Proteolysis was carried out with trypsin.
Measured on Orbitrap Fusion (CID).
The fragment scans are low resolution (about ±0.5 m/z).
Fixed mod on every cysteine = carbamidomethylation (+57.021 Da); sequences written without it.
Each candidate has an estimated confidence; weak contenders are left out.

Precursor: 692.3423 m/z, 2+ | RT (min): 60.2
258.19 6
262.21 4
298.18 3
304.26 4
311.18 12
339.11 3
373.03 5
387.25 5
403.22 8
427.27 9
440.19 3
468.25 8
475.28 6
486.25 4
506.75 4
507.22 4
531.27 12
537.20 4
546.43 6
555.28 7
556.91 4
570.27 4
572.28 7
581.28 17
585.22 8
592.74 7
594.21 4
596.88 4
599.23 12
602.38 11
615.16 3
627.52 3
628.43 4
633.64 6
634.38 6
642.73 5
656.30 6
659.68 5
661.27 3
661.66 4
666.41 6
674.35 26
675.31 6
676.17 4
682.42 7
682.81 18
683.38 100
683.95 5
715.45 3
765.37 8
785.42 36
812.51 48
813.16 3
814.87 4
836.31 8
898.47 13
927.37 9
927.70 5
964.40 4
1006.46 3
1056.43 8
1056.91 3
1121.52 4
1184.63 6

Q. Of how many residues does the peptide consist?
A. Residue count: 12.

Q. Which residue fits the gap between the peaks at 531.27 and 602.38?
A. It works out to 71.11, which fits alanine (A) (residue mass 71.04).

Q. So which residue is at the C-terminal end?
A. Arginine, R.

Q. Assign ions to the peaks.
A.
304.26	y2
403.22	y3
531.27	y4
602.38	y5
715.45	y6
812.51	y7
927.37	y8
1056.43	y9
1184.63	y10
572.28	b5
585.22	y5-NH3
311.18	b3-NH3
440.19	b4-NH3
555.28	b5-NH3
765.37	b7-NH3
836.31	b8-NH3
964.40	b9-NH3
683.38	p-H2O^2

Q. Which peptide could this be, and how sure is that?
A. {"QAQEDPLAQVER": 0.99}

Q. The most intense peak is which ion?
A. The ion p-H2O^2 gives the peak at m/z 683.38; it corresponds to the whole peptide after loss of water.

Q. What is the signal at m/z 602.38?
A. m/z 602.38 is labelled y5, which refers to the last 5 residues (AQVER), charge 1+.

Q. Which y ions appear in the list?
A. y2, y3, y4, y5, y6, y7, y8, y9 and y10.